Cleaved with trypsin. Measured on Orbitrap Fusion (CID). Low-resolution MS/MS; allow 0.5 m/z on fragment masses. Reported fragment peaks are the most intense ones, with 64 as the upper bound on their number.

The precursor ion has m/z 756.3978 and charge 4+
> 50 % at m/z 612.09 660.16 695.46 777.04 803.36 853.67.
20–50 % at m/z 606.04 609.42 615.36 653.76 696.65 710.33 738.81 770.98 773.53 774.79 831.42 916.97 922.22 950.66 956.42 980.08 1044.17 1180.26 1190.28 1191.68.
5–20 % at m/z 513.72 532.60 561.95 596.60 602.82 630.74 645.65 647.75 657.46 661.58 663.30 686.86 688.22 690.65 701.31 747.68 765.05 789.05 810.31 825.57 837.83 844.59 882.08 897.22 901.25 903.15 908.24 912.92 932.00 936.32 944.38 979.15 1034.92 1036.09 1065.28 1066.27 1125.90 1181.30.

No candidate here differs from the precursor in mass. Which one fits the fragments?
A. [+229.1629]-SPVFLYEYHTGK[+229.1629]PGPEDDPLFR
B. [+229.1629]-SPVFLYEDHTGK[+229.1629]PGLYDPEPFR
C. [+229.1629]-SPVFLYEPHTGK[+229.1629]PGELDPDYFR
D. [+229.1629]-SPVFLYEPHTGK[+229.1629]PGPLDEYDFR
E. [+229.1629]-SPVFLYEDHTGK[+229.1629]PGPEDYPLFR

E; [+229.1629]-SPVFLYEDHTGK[+229.1629]PGPEDYPLFR. Matches (b and y ions) = 18 for A, 29 for B, 19 for C, 21 for D and 31 for E.

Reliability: 99%
Peaks accounted for:
ion	m/z
y6	810.31
y10	1190.28
y12²⁺	803.36
y13²⁺	853.67
y16²⁺	1044.17
b4	660.16
b6	936.32
b7	1065.28
b8	1180.26
b12²⁺	916.97
b15³⁺ or y5	695.46
b7 iso1	1066.27
b8 iso1	1181.30